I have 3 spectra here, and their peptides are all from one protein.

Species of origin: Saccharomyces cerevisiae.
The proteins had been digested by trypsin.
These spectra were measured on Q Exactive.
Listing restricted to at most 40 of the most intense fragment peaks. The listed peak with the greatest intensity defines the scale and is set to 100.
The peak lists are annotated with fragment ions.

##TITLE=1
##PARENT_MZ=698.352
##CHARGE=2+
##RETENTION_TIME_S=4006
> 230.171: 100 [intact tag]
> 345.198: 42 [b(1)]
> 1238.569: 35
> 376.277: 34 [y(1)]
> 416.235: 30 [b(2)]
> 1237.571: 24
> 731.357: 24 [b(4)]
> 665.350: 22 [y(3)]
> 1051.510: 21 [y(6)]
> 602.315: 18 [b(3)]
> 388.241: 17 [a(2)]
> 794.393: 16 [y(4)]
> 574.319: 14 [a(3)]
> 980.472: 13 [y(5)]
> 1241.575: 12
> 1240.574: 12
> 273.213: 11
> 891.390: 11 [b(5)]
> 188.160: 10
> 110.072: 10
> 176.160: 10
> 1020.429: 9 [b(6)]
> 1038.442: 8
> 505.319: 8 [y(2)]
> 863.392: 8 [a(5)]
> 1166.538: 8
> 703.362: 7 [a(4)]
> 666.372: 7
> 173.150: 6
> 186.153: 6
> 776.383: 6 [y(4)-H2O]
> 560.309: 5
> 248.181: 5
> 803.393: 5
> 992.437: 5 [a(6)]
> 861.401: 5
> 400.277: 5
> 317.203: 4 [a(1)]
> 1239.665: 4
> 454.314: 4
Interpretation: [TMT6plex]-DAWEC[Carbamidomethyl]EK[TMT6plex]
Confidence: 99%

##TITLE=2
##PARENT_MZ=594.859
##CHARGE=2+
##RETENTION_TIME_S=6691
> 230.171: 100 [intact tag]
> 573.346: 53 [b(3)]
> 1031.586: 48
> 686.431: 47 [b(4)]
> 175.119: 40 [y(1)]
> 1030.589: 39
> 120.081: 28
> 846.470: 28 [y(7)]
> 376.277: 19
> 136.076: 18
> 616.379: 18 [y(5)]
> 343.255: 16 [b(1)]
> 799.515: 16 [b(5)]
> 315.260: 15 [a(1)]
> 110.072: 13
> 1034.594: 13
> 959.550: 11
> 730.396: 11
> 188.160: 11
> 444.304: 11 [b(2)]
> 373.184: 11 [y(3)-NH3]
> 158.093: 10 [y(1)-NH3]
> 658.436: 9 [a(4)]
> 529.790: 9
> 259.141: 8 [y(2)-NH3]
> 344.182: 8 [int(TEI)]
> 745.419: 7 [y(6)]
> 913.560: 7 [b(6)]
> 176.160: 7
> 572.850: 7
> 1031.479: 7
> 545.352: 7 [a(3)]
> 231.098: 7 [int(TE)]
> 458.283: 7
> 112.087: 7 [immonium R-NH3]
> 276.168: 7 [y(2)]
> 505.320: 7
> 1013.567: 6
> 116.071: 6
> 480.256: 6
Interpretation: [TMT6plex]-LTEIINTR
Confidence: 99%

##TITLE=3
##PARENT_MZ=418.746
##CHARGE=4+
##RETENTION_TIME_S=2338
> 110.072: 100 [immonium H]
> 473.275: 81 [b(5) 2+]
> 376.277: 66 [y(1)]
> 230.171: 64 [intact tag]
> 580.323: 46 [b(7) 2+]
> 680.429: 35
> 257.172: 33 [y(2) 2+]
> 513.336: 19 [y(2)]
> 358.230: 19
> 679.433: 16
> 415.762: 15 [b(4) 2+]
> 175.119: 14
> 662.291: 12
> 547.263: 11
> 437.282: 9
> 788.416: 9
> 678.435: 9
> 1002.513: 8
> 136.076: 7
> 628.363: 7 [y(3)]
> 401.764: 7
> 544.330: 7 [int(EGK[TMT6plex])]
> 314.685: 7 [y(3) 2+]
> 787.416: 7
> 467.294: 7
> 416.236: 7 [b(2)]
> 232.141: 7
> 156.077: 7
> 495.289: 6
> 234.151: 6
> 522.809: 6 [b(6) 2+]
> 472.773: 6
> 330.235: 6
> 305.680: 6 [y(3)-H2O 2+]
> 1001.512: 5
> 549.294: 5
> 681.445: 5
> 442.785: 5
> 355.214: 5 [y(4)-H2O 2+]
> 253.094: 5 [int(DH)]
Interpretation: [TMT6plex]-GEGK[TMT6plex]DVDHK[TMT6plex]
Confidence: 99%

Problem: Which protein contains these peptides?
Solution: Glycerol-3-phosphate dehydrogenase [NAD(+)] 1 (GPD1, Q00055).

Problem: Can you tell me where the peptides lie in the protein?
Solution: LTEIINTR (82-89), GEGKDVDHK (208-216), DAWECEK (324-330).

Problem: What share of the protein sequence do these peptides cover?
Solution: Of 391 residues, they cover 24 (6%).